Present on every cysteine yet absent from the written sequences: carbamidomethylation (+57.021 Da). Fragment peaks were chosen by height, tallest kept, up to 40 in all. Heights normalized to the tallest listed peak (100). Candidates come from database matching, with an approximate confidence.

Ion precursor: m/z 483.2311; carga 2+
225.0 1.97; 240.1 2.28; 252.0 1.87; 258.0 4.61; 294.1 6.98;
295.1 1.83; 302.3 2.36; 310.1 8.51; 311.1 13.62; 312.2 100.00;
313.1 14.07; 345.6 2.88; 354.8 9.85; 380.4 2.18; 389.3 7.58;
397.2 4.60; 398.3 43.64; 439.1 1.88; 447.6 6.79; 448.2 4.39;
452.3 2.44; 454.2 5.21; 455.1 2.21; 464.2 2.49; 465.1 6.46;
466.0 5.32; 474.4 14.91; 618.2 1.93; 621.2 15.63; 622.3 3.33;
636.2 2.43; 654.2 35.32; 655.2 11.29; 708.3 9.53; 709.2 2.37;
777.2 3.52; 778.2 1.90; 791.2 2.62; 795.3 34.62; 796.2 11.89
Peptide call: AVSSHGDHR (prob. 0.99)
Modifications: none; Formula: C38H60N16O14; Mass error: +0.2 ppm; Intensity explained: 81%; Cleavages seen: 5 of 8; Protein match: 3-phosphoshikimate 1-carboxyvinyltransferase (aroA, P20691); Residues: 378-386; Observed mass: 964.448 Da; Peptide ends: one end was not made by the enzyme
Annotation: b3-H2O at 240.1 | b3 at 258.0 | y2-H2O at 294.1 | y5 2+ at 311.1 | y2 at 312.2 | y6 2+ at 354.8 | y7 2+ at 398.3 | a5 at 454.2 | b5-H2O at 464.2 | precursor-H2O 2+ at 474.4 | y5 at 621.2 | y5 isotope at 622.3 | b7-H2O at 636.2 | b7 at 654.2 | b7 isotope at 655.2 | y6 at 708.3 | y6 isotope at 709.2 | y7-H2O at 777.2 | b8 at 791.2 | y7 at 795.3 | y7 isotope at 796.2

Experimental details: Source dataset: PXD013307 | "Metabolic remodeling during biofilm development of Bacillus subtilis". In terms of species, the sample is from Bacillus subtilis subsp. subtilis NCIB 3610 = ATCC 6051 = DSM 10. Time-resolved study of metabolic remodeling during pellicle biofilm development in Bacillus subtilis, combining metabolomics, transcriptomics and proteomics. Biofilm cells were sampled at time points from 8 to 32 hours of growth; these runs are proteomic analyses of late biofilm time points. The sample: strain: NCIB 3610; material: pellicle biofilm cells; time: 28 h. The protease here was trypsin. Fragmentation | HCD. The fragment scans are low resolution (about ±0.5 m/z).